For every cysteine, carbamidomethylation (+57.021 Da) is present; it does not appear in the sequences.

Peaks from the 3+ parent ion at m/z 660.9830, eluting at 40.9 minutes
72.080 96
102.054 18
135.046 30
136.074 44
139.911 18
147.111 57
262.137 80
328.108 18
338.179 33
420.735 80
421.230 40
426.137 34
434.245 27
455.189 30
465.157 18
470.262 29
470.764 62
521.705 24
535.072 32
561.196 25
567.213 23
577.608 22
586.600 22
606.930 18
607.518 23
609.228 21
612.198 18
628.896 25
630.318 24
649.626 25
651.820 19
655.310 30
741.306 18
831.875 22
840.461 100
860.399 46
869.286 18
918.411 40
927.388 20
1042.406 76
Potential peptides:
1) YREEYGEDVPLRPDDK [0.90]
Chemical formula: C86H129N23O31 | Monoisotopic mass: 1979.9225 Da | Precursor error: +2.4 ppm | Matched intensity: 56% | Bond coverage: 7 of 15 | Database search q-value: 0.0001 | Protein: Gas vesicle protein C (gvpC, Q02228) | Species: Haloferax mediterranei | Neutral mass: 1979.927 Da
Matched peaks:
72.080 96 imm V
102.054 18 imm E
135.046 30 unassigned
136.074 44 imm Y
139.911 18 unassigned
147.111 57 y1
262.137 80 y2
328.108 18 unassigned
338.179 33 unassigned
420.735 80 y7(2+)
421.230 40 unassigned
426.137 34 unassigned
434.245 27 unassigned
455.189 30 b7-H2O(2+)
465.157 18 YGED internal
470.262 29 y8(2+)
470.764 62 unassigned
521.705 24 b8(2+)
535.072 32 unassigned
561.196 25 unassigned
567.213 23 unassigned
577.608 22 unassigned
586.600 22 unassigned
606.930 18 unassigned
607.518 23 unassigned
609.228 21 unassigned
612.198 18 unassigned
628.896 25 unassigned
630.318 24 y5
649.626 25 unassigned
651.820 19 unassigned
655.310 30 precursor-NH3(3+)
741.306 18 b5
831.875 22 unassigned
840.461 100 y7
860.399 46 b14(2+)
869.286 18 unassigned
918.411 40 unassigned
927.388 20 b7
1042.406 76 b8

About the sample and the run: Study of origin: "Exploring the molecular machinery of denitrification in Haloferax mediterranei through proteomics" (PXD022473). The sample was obtained from Haloferax mediterranei ATCC 33500. Sample details: strain: R-4 (ATCC 33500); material: membrane fraction (detergent micelles); genotype: wild type; treatment: anaerobic with 50 mM nitrate (denitrifying); time: 6 days anaerobic incubation; medium: 20% salt water with 0.5% yeast extract; extract: Triton X-100 solubilised membrane proteins; method: reversed-phase peptide LC, positive ESI QTOF, Auto MS/MS. Digestion of the proteins employed trypsin. Note that fragmentation was by CID.